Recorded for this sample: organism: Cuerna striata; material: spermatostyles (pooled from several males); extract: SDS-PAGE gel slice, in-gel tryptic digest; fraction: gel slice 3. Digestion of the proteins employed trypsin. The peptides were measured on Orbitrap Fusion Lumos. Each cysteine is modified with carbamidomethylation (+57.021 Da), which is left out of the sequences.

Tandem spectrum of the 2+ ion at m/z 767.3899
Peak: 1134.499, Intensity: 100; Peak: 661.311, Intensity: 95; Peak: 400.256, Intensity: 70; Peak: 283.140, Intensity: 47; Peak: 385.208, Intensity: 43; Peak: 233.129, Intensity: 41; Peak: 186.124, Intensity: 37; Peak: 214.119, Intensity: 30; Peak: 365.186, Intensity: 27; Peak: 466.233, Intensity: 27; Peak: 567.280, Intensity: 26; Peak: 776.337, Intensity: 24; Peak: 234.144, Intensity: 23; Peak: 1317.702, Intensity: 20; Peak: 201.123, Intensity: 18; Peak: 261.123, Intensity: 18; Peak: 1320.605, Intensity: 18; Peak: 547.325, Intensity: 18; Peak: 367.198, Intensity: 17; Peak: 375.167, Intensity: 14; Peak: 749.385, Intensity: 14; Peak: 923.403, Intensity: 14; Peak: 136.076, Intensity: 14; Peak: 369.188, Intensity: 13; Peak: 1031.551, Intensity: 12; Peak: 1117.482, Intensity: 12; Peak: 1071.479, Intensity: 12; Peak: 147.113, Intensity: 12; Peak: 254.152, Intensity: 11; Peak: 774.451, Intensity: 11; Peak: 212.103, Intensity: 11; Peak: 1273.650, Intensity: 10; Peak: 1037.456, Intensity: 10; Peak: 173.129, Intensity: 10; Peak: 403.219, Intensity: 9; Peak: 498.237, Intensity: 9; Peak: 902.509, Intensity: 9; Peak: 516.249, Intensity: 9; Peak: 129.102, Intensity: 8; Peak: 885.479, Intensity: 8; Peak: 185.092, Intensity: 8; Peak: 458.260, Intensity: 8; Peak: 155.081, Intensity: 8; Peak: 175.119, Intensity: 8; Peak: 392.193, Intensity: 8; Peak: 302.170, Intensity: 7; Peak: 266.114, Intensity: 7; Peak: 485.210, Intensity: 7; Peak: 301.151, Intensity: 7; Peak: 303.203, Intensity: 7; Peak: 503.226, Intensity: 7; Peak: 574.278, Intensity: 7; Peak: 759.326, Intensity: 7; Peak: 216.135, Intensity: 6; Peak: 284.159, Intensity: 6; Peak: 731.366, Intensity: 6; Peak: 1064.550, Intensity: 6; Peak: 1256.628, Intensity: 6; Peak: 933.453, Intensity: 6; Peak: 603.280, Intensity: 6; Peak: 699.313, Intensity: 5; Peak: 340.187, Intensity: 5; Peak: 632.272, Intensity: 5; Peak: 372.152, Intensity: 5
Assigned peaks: y1 at 147.113 | y3 at 303.203 | y4 at 400.256 | y5 at 547.325 | y7 at 774.451 | y8 at 902.509 | y9 at 1031.551 | y11 at 1273.650 | b2 at 261.123 | b3 at 375.167 | b4 at 503.226 | b5 at 632.272 | y1-H2O at 129.102 | y8-NH3 at 885.479 | y11-NH3 at 1256.628 | b4-H2O at 485.210 | a2 at 233.129 | int(PGV) at 254.152 | int(NQE) at 372.152 | imm. Y at 136.076
Top candidate: PYNQEQLNFPGVK
Certainty: secure
Chemical formula: C70H104N18O21
Calculated mass: 1532.7623 Da
Intensity explained: 27%
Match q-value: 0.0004
Source protein: Hemocyanin C-terminal domain-containing protein (g.21748, A0A1B6F5E8)
Location: 20-32
Neutral mass: 1532.765 Da
Order not fixed by the main ion series: P1-Y2, L7-N8, G11-V12